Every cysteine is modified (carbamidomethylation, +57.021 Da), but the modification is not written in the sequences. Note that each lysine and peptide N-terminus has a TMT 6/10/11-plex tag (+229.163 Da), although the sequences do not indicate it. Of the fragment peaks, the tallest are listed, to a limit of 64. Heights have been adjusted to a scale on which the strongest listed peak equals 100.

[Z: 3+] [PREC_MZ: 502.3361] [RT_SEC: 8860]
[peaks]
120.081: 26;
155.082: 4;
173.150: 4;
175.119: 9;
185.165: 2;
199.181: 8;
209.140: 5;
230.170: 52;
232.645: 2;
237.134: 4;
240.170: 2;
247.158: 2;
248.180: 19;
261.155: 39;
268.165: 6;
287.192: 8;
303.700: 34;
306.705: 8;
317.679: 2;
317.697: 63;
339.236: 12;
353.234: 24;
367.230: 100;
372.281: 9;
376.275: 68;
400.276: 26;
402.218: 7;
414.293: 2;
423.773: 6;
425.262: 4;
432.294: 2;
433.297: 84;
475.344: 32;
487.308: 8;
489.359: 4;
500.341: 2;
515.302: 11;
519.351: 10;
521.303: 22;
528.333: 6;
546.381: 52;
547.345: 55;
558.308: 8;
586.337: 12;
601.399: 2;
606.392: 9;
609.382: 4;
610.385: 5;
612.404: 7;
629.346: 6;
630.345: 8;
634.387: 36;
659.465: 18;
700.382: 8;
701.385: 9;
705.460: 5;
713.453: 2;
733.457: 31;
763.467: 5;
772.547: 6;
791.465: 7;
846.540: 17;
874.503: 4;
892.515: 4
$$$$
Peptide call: HPGLVLILGK (very high)
Mass error: -2.8 ppm
Share of listed intensity explained: 60%
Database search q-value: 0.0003
Source protein: AT-rich interactive domain-containing protein 1B (ARID1B, Q8NFD5)
Order not fixed by the main ion series: none
Fragment ions:
| m/z | ion |
|---|---|
| 376.275 | y1 |
| 433.297 | y2 |
| 546.381 | y3 |
| 659.465 | y4 |
| 772.547 | y5 |
| 367.230 | b1 |
| 232.645 | b2 2+ |
| 521.303 | b3 |
| 261.155 | b3 2+ |
| 634.387 | b4 |
| 317.697 | b4 2+ |
| 733.457 | b5 |
| 846.540 | b6 |
| 423.773 | b6 2+ |
| 339.236 | a1 |
| 606.392 | a4 |
| 705.460 | a5 |
| 155.082 | PG internal |
| 268.165 | PGL internal |
| 230.170 | cleaved tag |
Likely co-fragmented peptide: GLFPFTHVK (3+), giving b2 400.276, y2 475.344, b3 547.345, y3 612.404, y4 713.453, b5 791.465, b6 892.515

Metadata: The sample comes from Homo sapiens. Experimental condition: material: lung tissue; clinical group: never-smoker lung adenocarcinoma without EGFR or ALK alteration; extract: tryptic peptides, high-pH reversed-phase fraction, global proteome; fraction: 8. Proteolysis: trypsin. The instrument was Q Exactive, and the fragmentation method was HCD.